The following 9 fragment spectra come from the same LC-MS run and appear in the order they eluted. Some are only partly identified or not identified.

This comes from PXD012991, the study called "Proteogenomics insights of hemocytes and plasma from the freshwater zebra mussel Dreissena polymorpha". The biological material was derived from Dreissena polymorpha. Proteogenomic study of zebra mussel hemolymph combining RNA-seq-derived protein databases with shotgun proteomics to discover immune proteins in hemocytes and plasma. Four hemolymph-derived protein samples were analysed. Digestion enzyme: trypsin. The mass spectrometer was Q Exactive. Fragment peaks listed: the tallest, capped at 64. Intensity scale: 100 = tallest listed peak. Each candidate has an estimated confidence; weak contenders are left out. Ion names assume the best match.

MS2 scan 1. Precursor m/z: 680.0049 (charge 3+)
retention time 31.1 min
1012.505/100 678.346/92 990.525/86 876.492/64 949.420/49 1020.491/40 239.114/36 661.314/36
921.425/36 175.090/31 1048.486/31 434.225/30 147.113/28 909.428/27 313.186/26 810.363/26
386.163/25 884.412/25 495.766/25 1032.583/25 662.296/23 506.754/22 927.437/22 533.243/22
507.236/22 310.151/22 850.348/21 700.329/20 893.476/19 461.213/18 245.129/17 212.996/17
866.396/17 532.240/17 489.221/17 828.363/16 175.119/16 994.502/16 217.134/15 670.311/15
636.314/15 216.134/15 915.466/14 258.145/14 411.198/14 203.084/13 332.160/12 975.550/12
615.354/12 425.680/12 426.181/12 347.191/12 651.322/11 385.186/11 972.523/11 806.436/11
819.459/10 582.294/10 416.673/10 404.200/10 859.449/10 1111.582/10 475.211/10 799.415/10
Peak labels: none
Proposed sequence: unidentified

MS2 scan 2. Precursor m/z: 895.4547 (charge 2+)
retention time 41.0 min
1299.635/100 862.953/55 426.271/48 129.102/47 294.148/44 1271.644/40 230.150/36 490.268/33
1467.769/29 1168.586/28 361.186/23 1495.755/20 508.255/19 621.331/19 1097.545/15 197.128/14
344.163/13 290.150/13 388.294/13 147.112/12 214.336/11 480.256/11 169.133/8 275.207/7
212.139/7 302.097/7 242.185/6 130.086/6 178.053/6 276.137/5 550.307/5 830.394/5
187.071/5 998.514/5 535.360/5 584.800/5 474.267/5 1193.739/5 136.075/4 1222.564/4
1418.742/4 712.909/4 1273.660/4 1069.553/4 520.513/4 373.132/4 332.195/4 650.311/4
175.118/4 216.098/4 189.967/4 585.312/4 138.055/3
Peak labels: 147.112 is y1 +K; 294.148 is y2 +M(+15.99); 490.268 is y4 +PV; 480.256 is y9^2; 187.071 is b2 +GE; 302.097 is b3 +D; 373.132 is b4 +A; 830.394 is b8; 1097.545 is b11 +PAV; 1168.586 is b12 +A; 584.800 is b12^2; 1299.635 is b13 +M; 650.311 is b13^2; 1495.755 is b15 +PV; 129.102 is y1-H2O; 130.086 is y1-NH3; 230.150 is y2-CH4SO; 276.137 is y2-H2O; 426.271 is y4-CH4SO; 1069.553 is a11; 1271.644 is a13; 862.953 is prec-CH4SO^2; 344.163 is internal PVM(+15.99)
Proposed sequence: GEDATVTRPAVAMPVM(+15.99)K selected as M+1
Estimated probability: 0.95
Calculated mass: 1787.8910 Da | Backbone bonds with an ion: 9 of 16 | Species: Dreissena polymorpha | Order taken from the database: G1-E2, T5-R8, P9-V11, P14-V15

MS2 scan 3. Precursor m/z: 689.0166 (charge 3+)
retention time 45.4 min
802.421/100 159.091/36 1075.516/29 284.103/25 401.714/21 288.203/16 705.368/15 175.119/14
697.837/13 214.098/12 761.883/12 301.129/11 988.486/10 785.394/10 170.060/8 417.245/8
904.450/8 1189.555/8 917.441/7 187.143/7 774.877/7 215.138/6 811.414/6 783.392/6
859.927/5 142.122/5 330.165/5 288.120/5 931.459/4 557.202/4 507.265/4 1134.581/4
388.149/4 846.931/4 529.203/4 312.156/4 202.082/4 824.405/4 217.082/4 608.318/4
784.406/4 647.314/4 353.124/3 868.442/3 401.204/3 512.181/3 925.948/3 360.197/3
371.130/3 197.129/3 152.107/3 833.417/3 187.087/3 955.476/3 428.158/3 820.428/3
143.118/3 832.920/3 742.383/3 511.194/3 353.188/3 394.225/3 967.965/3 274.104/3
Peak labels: 175.119 is y1 +R; 288.203 is y2 +I; 417.245 is y3 +E; 394.225 is y6^2 +RVD; 647.314 is y10^2; 697.837 is y11^2 +T; 783.392 is y12^2 +K(+43.01); 832.920 is y13^2 +V; 868.442 is y14^2 +A; 925.948 is y15^2 +D; 215.138 is b2 +LT; 330.165 is b3 +D; 401.204 is b4 +A; 774.877 is y12-NH3^2; 824.405 is y13-NH3^2; 859.927 is y14-NH3^2; 917.441 is y15-NH3^2; 967.965 is y16-NH3^2; 197.129 is b2-H2O; 312.156 is b3-H2O; 187.143 is a2; 288.120 is internal TDA; 833.417 is y13^2 isotope
Proposed sequence: LTDAVK(+43.01)TNYNDRVDEIR
Estimated probability: 0.90
Calculated mass: 2064.0236 Da | Precursor error: +2.1 ppm | Backbone bonds with an ion: 10 of 16 | Species: Dreissena polymorpha | Order taken from the database: L1-T2, N8-D11, R12-D14

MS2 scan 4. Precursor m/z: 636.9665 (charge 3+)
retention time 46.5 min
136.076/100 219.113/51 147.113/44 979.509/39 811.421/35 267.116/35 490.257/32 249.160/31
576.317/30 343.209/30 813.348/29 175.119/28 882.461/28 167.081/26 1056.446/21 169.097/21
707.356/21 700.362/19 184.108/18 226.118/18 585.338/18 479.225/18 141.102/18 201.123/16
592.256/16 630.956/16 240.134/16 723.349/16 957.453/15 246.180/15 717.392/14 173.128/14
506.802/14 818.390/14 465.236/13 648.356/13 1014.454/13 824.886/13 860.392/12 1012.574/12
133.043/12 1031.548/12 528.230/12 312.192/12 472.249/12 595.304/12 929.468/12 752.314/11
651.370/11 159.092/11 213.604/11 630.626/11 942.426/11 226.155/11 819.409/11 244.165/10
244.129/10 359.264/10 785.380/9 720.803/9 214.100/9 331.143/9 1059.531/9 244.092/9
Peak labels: 147.113 is y1 +K; 246.180 is y2 +V; 359.264 is y3 +L; 576.317 is y5 +GC(+57.02); 707.356 is y6 +M; 824.886 is y15^2; 818.390 is y7-NH3; 813.348 is b7-NH3; 1056.446 is b10-NH3; 528.230 is b10-H2O^2; 592.256 is b11-H2O^2; 630.626 is prec-H2O^3; 630.956 is prec-NH3^3; 244.092 is internal AGD; 331.143 is internal GC(+57.02)L; 133.043 is Imm-C(cam)
Proposed sequence: QMLDRGEAGDQMGC(+57.02)LVK selected as M+1
Estimated probability: 0.90
Calculated mass: 1906.8699 Da | Backbone bonds with an ion: 6 of 16 | Species: Dreissena polymorpha | Order taken from the database: Q1-M2, L3-Q11, G13-C14

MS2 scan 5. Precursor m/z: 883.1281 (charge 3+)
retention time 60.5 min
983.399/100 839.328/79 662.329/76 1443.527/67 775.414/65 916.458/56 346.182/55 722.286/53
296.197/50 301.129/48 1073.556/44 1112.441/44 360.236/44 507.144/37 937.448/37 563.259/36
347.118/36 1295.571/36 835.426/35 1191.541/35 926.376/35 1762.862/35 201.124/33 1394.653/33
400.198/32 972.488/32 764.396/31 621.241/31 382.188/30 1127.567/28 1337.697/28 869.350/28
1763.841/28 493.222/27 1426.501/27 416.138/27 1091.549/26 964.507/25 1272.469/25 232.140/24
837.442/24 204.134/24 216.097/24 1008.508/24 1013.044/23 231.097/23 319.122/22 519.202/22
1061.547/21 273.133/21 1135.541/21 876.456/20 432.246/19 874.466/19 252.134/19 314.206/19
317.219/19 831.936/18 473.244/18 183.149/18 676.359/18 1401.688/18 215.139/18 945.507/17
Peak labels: 360.236 is y3 +GKR; 764.396 is y7; 835.426 is y8 +A; 972.488 is y9 +H; 1135.541 is y10 +Y; 1295.571 is y11 +C(+57.02); 1394.653 is y12 +V; 1762.862 is y16; 201.124 is b2 +IS; 314.206 is b3 +L; 273.133 is y5-NH3^2; 937.448 is y17-NH3^2; 296.197 is b3-H2O
Proposed sequence: ISLVTEIQPATVVC(+57.02)YHATTSDGKR selected as M+1
Estimated probability: 0.90
Calculated mass: 2645.3483 Da | Backbone bonds with an ion: 10 of 23 | Species: Dreissena polymorpha | Order taken from the database: I1-S2, V4-Q8, P9-V12, T18-D21, G22-R24

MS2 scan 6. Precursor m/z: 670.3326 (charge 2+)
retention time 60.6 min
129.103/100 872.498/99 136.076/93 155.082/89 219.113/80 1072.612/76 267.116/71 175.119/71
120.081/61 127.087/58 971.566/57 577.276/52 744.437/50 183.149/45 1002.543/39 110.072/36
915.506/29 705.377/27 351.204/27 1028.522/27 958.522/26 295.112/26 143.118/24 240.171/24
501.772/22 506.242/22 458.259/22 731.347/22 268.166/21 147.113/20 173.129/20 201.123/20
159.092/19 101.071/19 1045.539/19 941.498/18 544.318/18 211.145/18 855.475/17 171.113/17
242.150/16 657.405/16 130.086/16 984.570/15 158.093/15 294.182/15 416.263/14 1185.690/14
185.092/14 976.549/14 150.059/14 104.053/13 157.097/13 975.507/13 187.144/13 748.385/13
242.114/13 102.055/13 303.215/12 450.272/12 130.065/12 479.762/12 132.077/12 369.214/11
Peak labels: 175.119 is y1 +R; 506.242 is y4 +AME; 577.276 is y5 +A; 748.385 is y6 +K(+43.01); 958.522 is y8 +PI; 479.762 is y8^2; 1045.539 is y9 +S; 295.112 is b2 +YM; 158.093 is y1-NH3; 731.347 is y6-NH3; 941.498 is y8-NH3; 1028.522 is y9-NH3; 267.116 is a2; 102.055 is Imm-E; 104.053 is Imm-M; 136.076 is Imm-Y
Proposed sequence: YMSPIK(+43.01)AAMER
Estimated probability: 0.85
Not ruled out: other 0.15
Calculated mass: 1338.6424 Da | Precursor error: +6.1 ppm | Backbone bonds with an ion: 6 of 10 | Species: Dreissena polymorpha | Order taken from the database: Y1-M2, P4-I5, A8-E10

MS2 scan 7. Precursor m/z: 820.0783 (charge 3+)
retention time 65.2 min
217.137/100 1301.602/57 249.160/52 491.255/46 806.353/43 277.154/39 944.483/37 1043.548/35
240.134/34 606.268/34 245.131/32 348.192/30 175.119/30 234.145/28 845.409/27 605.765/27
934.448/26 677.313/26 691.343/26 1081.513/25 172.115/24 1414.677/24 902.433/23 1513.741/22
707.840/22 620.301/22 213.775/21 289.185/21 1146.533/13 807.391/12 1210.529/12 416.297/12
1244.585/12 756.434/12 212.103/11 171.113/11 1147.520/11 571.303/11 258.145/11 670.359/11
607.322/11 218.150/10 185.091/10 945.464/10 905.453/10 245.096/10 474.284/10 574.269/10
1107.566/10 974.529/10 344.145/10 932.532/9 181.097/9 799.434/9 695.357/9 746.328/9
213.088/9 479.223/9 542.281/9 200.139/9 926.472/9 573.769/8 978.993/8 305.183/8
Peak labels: 218.150 is y2 +AK; 289.185 is y3 +A; 491.255 is y5 +SD; 606.268 is y6 +D; 677.313 is y7 +A; 806.353 is y8 +E; 934.448 is y9 +K; 1081.513 is y10 +F; 1244.585 is y11 +Y; 1301.602 is y12 +G; 1414.677 is y13 +I; 707.840 is y13^2; 1513.741 is y14 +V; 695.357 is y19^3; 245.131 is b2 +MI; 746.328 is b6; 845.409 is b7 +V; 944.483 is b8 +V; 1043.548 is b9 +V; 607.322 is b11^2 +IG; 926.472 is b16^2; 200.139 is y2-H2O; 217.137 is a2; 171.113 is internal IG; 240.134 is internal EK-H2O; 258.145 is internal EK; 344.145 is internal DEV
Proposed sequence: MIEKDEVVVIGYFKEADSDAAK selected as M+1
Estimated probability: 0.99
Calculated mass: 2456.2145 Da | Backbone bonds with an ion: 16 of 21 | Species: Dreissena polymorpha | Order taken from the database: M1-I2, K4-E6, S18-D19, A21-K22

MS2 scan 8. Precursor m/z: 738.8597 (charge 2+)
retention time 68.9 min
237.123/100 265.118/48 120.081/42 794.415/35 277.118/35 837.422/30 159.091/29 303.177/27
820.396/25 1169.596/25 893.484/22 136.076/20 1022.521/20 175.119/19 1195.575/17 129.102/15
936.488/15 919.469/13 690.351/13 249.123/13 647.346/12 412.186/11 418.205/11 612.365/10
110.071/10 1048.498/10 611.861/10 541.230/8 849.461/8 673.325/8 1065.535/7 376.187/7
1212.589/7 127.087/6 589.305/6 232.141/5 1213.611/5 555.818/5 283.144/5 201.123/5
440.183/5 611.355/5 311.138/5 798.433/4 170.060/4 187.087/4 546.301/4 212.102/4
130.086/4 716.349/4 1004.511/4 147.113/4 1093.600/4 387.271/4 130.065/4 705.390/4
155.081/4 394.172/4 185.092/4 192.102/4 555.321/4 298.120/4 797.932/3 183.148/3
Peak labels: 175.119 is y1 +R; 232.141 is y2 +G; 303.177 is y3 +A; 418.205 is y4 +D; 589.305 is y5 +K(+43.01); 690.351 is y6 +T; 837.422 is y7 +F; 936.488 is y8 +V; 1065.535 is y9 +E; 265.118 is b2 +TY; 412.186 is b3 +F; 541.230 is b4 +E; 673.325 is y6-NH3; 820.396 is y7-NH3; 919.469 is y8-NH3; 1048.498 is y9-NH3; 1195.575 is y10-NH3; 394.172 is b3-H2O; 237.123 is a2; 249.123 is internal FT; 277.118 is internal FE; 283.144 is internal YF-CO; 311.138 is internal YF; 376.187 is internal FEV; 440.183 is internal YFE; 120.081 is Imm-F; 136.076 is Imm-Y
Proposed sequence: TYFEVFTK(+43.01)DAGR
Estimated probability: 0.90
Calculated mass: 1475.7045 Da | Precursor error: +0.2 ppm | Backbone bonds with an ion: 10 of 11 | Species: Dreissena polymorpha | Order taken from the database: T1-Y2

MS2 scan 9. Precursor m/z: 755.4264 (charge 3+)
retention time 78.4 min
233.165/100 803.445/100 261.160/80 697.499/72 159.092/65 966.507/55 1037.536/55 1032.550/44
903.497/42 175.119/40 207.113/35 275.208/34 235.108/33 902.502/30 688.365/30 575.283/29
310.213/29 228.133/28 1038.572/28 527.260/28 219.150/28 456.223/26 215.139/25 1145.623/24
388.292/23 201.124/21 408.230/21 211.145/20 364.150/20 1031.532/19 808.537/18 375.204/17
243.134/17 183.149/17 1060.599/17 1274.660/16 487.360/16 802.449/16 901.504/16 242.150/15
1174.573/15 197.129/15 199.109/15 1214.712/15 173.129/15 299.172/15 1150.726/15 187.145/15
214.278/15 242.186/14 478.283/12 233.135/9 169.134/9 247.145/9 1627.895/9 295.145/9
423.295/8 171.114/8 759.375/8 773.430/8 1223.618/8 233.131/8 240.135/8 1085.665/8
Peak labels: 275.208 is y2 +KK; 388.292 is y3 +I; 487.360 is y4 +V; 697.499 is y6 +PL; 1085.665 is y9 +M(+15.99)LQ; 1214.712 is y10 +E; 1627.895 is y14; 261.160 is b2 +IF; 408.230 is b3 +F; 808.537 is y7-NH3; 1150.726 is y10-CH4SO; 1031.532 is b9-NH3; 233.165 is a2; 299.172 is internal VQA; 310.213 is internal PLV; 375.204 is internal FVQ; 423.295 is internal PLVI
Proposed sequence: IFFVQADNLEM(+15.99)LQPLVIKK selected as M+2
Estimated probability: 0.98
Calculated mass: 2261.2494 Da | Backbone bonds with an ion: 9 of 18 | Order taken from the database: I1-F2, V4-Q5, A6-L9, M11-Q13, P14-L15